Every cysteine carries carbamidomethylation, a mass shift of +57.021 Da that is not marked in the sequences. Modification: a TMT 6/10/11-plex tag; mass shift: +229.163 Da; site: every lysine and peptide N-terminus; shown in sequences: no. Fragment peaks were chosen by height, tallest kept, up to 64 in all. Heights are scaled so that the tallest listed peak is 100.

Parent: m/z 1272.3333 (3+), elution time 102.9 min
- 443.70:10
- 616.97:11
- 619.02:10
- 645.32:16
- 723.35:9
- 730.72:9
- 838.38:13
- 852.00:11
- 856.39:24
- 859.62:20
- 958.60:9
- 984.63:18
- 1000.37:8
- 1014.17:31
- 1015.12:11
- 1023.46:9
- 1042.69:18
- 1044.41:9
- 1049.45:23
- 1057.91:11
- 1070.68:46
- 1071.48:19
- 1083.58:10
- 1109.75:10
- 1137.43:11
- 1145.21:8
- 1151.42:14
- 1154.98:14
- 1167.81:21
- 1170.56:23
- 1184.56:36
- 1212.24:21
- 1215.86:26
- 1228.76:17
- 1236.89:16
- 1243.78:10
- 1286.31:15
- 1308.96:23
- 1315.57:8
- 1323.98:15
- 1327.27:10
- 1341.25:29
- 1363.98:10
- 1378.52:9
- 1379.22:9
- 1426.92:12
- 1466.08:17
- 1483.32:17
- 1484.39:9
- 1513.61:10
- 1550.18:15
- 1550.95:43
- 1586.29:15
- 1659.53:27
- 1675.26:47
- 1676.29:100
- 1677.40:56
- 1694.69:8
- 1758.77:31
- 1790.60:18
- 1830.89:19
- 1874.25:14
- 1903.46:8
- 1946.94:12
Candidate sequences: {"AESQAPAASQPSEPHPVLIPSININSETTENK": 0.90}
Modifications: only the fixed ones; Monoisotopic mass: 3813.9791 Da; Precursor error: -0.3 ppm; Protein: STE20-like serine/threonine-protein kinase (Slk, O54988); Neutral mass: 3813.978 Da; Order not shown by the fragments: A1-Q4, P6-S9, P11-H15, P16-L18, P20-I24, N25-K32
Peak identities:
- 1676.29: y13+
- 1677.40: y13+ isotope
- 1070.68: b19++
- 1014.17: b18++
- 1049.45: y17++
- 1170.56: b10+
- 859.62: b15++
- 1042.69: b9+
- 645.32: b4+
- 1586.29: y28++
- 1550.18: y27++
- 1151.42: y8+
- 1057.91: y28+++
- 1378.52: y23-H2O++ or y10+

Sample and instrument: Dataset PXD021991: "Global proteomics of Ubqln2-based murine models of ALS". The study's record names Homo sapiens and Mus musculus. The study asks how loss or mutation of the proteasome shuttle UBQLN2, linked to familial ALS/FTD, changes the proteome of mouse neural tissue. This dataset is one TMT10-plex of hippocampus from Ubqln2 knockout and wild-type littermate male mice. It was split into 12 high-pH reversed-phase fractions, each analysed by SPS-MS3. Experimental condition: material: hippocampus; tmt channels: Ubqln2 knockout and wild type littermates mixed; method: TMT10-plex SPS-MS3, Orbitrap Fusion; fraction: 1. Protease for the digest: trypsin. Spectra were acquired by CID fragmentation. The fragment scans are low resolution (about ±0.5 m/z).